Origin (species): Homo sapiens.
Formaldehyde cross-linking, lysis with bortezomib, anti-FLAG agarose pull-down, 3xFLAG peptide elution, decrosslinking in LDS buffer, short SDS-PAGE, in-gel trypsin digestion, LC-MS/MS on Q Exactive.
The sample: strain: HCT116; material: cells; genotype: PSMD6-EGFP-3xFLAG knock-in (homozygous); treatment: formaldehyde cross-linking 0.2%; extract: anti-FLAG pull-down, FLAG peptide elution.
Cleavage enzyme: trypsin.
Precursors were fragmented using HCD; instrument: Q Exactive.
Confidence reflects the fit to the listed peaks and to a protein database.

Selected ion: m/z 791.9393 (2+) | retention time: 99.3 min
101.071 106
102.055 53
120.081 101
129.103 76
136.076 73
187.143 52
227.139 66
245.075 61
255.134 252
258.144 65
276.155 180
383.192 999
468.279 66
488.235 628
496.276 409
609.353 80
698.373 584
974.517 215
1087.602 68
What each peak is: 276.155 = y2 +EK, 488.235 = y4 +PD, 698.373 = y6 +PL, 974.517 = y8 +YI, 1087.602 = y9 +I, 255.134 = b2 +(+26.02)-LD, 383.192 = b3 +Q, 496.276 = b4 +L, 129.103 = y1-H2O, 258.144 = y2-H2O, 227.139 = a2, 468.279 = a4, 245.075 = int. DE, 101.071 = Imm-Q, 102.055 = Imm-E, 136.076 = Imm-Y
Proposed peptide: (+26.02)-LDQLIYIPLPDEK - 0.90
Mods: an acetaldehyde adduct on the N-terminus | Theoretical neutral mass: 1581.8654 Da | Error: -0.9 ppm | Bond coverage: 7 of 12 | Organism: Homo sapiens | Residues the ladder does not order: L1-D2, Y6-I7, P8-L9, P10-D11, E12-K13